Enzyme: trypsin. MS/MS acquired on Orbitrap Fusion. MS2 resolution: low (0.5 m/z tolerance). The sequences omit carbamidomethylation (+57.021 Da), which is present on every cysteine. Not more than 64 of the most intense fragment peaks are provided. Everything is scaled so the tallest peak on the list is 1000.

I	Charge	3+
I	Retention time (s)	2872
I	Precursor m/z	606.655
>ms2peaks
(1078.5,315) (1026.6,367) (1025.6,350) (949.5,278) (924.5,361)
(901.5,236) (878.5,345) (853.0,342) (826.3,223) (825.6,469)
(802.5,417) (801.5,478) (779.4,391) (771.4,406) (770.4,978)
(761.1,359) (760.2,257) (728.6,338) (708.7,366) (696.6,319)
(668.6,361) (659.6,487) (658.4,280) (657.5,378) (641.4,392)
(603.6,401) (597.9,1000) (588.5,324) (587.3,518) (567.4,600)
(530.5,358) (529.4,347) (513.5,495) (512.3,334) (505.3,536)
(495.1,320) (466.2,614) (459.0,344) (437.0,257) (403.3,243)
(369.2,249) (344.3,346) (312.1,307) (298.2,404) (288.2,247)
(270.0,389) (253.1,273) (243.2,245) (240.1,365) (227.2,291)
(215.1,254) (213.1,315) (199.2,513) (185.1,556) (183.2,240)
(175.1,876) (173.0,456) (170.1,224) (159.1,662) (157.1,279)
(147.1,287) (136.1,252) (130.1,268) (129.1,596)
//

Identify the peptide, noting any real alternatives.
LSTESATHLVAELPGHR
Match confidence: 98%

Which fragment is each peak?
- 157.1: y1-H2O or y2^2
- 173.0: a2
- 175.1: y1
- 183.2: b2-H2O
- 312.1: y2
- 369.2: y3
- 466.2: y4
- 779.4: y7
- 853.0: y16^2
- 878.5: y8